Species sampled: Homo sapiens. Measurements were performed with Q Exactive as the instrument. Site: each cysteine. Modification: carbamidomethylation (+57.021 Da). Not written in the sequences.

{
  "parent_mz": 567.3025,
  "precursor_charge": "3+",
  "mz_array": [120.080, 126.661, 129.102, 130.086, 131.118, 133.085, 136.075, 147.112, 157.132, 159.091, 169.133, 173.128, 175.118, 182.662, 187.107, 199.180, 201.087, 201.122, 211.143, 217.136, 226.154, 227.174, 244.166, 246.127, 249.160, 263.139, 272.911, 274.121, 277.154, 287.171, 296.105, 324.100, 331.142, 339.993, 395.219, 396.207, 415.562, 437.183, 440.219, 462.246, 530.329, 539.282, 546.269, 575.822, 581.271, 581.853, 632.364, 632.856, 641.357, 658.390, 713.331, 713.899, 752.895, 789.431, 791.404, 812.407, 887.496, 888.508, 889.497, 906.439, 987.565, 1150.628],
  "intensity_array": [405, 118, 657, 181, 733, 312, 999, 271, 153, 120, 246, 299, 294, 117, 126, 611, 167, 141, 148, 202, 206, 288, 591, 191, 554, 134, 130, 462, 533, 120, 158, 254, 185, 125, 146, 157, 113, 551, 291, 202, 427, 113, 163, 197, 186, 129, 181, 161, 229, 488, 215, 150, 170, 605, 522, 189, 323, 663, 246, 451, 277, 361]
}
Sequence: LCYLYVVMQASKPK
ID confidence: 99%
Error: +1.1 ppm
Bonds covered: 10 of 13
Taxon: Homo sapiens
Stretches of unproven order: L1-C2, A10-K12
Ion assignments: y1-H2O (129.102); y1-NH3 (130.086); imm(Y) (136.075); y1 (147.112); y2-H2O (226.154); y2 (244.166); a2 (246.127); int(YL-CO) (249.160); int(YV) (263.139); b2 (274.121); int(YL) (277.154); int(ASK) (287.171); int(CY-CO) (296.105); int(CY) (324.100); int(MQA) (331.142); y7^2+ (395.219); b3 (437.183); int(YLY) (440.219); y5 (530.329); int(YLYV) (539.282); y10^2+ (575.822); y11^2+ (632.364); y11^2+ isotope (632.856); y6-NH3 (641.357); y6 (658.390); b5 (713.331); y12^2+ (713.899); y7 (789.431); b6 (812.407); y8 (888.508); y8 isotope (889.497); y9 (987.565); y10 (1150.628)